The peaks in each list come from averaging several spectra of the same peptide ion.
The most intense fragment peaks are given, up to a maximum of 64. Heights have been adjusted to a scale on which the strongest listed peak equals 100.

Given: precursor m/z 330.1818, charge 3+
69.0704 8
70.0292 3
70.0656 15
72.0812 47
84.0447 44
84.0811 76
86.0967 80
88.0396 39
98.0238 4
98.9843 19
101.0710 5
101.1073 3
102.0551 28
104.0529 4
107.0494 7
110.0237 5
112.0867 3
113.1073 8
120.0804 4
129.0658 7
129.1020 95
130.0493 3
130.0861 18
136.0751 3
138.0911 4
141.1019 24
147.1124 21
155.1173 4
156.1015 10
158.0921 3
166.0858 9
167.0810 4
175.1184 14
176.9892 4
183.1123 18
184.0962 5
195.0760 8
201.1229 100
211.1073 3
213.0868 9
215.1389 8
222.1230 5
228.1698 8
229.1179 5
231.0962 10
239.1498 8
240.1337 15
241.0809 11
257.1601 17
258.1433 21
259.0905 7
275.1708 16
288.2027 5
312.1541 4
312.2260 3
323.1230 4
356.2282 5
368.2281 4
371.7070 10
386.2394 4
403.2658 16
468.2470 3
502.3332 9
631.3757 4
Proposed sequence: DLEEVKQK
Confidence: 0.99
Modified residues: none; Elemental formula: C42H73N11O16; Theoretical neutral mass: 987.5237 Da; Species: Mus musculus
Peaks accounted for:
72.08	Imm-V
84.04	Imm-E-H2O
84.08	Imm-K-NH3
86.10	Imm-L/I
88.04	a1
101.07	Imm-Q
101.11	Imm-K
102.06	Imm-E
129.10	y1-H2O
130.09	y1-NH3
138.09	y2++
147.11	y1
201.12	a2
211.11	b2-H2O
228.17	internal VK
229.12	b2
231.10	internal EE-CO
241.08	internal EE-H2O
257.16	y2-H2O
258.14	y2-NH3
259.09	internal EE
275.17	y2
356.23	internal VKQ
371.71	y6-H2O++
386.24	y3-NH3
403.27	y3
502.33	y4
631.38	y5

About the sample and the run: Organism: Mus musculus. Fragmentation used: HCD.